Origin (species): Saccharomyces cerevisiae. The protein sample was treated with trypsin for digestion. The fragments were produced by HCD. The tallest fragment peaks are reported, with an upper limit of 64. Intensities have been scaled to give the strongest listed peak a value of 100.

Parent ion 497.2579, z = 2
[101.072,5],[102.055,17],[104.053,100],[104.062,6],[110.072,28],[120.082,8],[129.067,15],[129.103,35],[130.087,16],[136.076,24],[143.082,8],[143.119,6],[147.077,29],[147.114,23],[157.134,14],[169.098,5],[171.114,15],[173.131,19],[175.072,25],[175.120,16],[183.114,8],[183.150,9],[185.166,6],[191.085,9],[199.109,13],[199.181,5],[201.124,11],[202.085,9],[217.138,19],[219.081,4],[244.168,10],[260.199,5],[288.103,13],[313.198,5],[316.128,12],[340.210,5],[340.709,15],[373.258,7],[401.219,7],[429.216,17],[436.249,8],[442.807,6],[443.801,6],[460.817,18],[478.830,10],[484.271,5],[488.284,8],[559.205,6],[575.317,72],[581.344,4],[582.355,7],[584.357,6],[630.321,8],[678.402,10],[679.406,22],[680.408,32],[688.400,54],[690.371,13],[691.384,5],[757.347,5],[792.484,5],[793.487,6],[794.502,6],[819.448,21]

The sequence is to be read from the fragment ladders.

The neutral mass calculated from the precursor m/z 497.2579 and charge 2+ is 992.501 Da.

Start at 19.018 (water plus a proton) and follow the y series from the C-terminus:
y1 147.114: +128.096 = K
y2 260.199: +113.085 = L/I
y4 488.284: +228.085 = a gap that fits M + P, or N + N (order open)
y5 575.317: +87.033 = S
y6 688.400: +113.083 = L/I
y7 819.448: +131.048 = M
Intact peptide (MH+) less the final y ion: 174.06 = a gap that fits A + C, or S + S (order open)

The steps fix [174.06 Da]MLS[228.085 Da]LK, where a mass stands for residues that they leave open. Leu and Ile weigh the same, so both are written L.

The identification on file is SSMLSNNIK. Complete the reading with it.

- SS: calculated 174.064, observed 174.06
- NN: calculated 228.086, observed 228.085
Its calculated mass is 992.496 Da, and the precursor gives 992.501.

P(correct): 99%
Peak identities: 147.114 = y1 | 260.199 = y2 | 488.284 = y4 | 575.317 = y5 | 688.400 = y6 | 819.448 = y7 | 175.072 = b2 | 129.103 = y1-H2O | 130.087 = y1-NH3 | 401.219 = y7-H2O++ | 288.103 = b3-H2O | 147.077 = a2 | 316.128 = int(SNN) | 104.053 = imm M